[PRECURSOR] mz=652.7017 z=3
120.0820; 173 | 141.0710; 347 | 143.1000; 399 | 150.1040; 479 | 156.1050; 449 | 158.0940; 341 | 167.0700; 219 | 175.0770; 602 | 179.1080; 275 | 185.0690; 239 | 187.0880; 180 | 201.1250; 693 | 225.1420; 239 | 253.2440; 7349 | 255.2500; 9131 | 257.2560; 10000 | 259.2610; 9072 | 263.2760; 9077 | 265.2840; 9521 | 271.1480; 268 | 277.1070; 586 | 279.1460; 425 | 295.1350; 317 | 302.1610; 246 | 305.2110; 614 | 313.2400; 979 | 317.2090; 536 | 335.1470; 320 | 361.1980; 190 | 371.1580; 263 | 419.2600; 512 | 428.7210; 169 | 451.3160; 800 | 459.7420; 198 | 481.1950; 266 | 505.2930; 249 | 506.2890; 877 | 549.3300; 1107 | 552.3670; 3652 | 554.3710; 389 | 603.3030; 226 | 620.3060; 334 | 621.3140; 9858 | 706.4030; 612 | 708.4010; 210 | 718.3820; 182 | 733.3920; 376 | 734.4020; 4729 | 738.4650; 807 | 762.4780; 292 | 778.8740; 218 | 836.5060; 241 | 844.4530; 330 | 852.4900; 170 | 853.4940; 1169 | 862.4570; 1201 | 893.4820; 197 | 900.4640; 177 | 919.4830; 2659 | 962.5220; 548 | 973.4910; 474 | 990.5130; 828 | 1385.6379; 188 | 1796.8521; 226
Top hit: (+304.21)-NSDIQGALDSVTK(+304.21)
How sure: 0.99
Mods: a TMTpro tag on the N-terminus and a TMTpro tag on K13 | Intensity explained: 30% | Bonds covered: 11 of 12 | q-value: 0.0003 | Neutral mass: 1955.083 Da | Stretches of unproven order: S10-V11
Interpreted peaks:
ion	m/z
b1	419.2600
y1	451.3160
b2	506.2890
y2	552.3670
b3-H2O	603.3030
b3	621.3140
a4	706.4030
b4	734.4020
y4	738.4650
b5-H2O	844.4530
y5	853.4940
b5	862.4570
b6	919.4830
a7	962.5220
b7-NH3	973.4910
b7	990.5130

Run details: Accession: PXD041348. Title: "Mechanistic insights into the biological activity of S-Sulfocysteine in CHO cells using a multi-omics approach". Sample source (organism): Cricetulus griseus. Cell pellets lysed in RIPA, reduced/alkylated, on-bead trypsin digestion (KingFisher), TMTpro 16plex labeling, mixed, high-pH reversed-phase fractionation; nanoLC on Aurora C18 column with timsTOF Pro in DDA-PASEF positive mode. Conditions of this sample: run type: fraction series; strain: CHO-K1 GS; material: cells; extract: tryptic peptides, high pH reversed-phase fraction; fraction: fraction 2. Proteolysis: trypsin. Which instrument? timsTOF Pro.